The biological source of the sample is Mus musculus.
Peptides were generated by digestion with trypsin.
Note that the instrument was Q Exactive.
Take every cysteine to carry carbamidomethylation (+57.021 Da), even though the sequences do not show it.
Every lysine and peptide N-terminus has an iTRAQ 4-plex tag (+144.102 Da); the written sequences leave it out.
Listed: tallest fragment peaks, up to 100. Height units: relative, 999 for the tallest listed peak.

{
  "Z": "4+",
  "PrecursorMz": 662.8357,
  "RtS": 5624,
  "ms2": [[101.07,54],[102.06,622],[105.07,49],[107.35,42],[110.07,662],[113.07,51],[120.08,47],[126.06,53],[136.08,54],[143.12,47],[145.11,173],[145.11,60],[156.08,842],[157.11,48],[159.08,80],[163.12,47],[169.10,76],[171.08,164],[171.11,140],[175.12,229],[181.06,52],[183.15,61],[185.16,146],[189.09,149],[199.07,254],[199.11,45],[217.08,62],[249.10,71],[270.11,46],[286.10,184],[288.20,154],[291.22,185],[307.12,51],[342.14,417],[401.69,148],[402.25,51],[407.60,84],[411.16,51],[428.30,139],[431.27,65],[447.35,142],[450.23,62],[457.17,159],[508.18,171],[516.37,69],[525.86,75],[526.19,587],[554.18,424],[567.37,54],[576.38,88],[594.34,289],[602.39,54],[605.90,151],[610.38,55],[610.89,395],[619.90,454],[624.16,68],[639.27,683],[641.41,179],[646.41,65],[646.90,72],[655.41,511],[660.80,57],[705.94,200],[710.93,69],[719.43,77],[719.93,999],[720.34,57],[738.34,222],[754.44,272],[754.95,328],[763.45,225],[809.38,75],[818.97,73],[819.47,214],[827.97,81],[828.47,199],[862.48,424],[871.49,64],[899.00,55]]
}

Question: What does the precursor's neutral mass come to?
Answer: 2647.314 Da, found by subtracting 1.00728 from the m/z and multiplying the difference by 4.

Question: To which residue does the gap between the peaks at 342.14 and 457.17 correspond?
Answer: The gap amounts to 115.03; the matching residue is aspartate (D) at residue mass 115.03.

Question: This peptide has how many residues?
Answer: It contains 22 residues.

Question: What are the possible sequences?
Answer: KVPRLPATSAESESAVIS[Phospho]DGEH
Confidence: secure

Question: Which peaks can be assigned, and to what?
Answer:
imm E: 102.06
imm H: 110.07
int. AV-CO: 143.12
intact tag: 145.11
y_1: 156.08
int. SA: 159.08
int. PA: 169.10
int. TS-H2O: 171.08
int. AV: 171.11
int. TS: 189.09
int. ES-H2O: 199.07
int. ES: 217.08
y_3: 342.14
y_4: 457.17
b_2: 516.37
b_7^2: 525.86
y_5-H3PO4: 526.19
b_8-H2O^2: 567.37
b_8^2: 576.38
b_9-H2O^2: 610.89
b_9^2: 619.90
y_5: 624.16
y_6-H3PO4: 639.27
b_10-H2O^2: 646.41
b_10-NH3^2: 646.90
b_10^2: 655.41
b_11-H2O^2: 710.93
b_11^2: 719.93
y_7-H3PO4: 738.34
b_12-H2O^2: 754.44
b_12-H2O^2+i: 754.95
b_12^2: 763.45
y_8-H3PO4: 809.38
b_13-H2O^2: 818.97
b_13^2: 827.97
b_14-H2O^2: 862.48
b_14^2: 871.49

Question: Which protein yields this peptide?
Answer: Hydroxymethylglutaryl-coenzyme A synthase C-terminal domain-containing protein (Hmgcs1, Q3UJQ2), residues 84 to 105.

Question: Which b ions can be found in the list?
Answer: b2, b7, b8, b9, b10, b11, b12, b13 and b14.

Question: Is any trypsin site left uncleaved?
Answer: Yes, 2; the enzyme did not cut after K1 and R4.

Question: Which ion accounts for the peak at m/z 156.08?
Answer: mz=156.08; ion=y_1; description=the last residue (H), charge 1+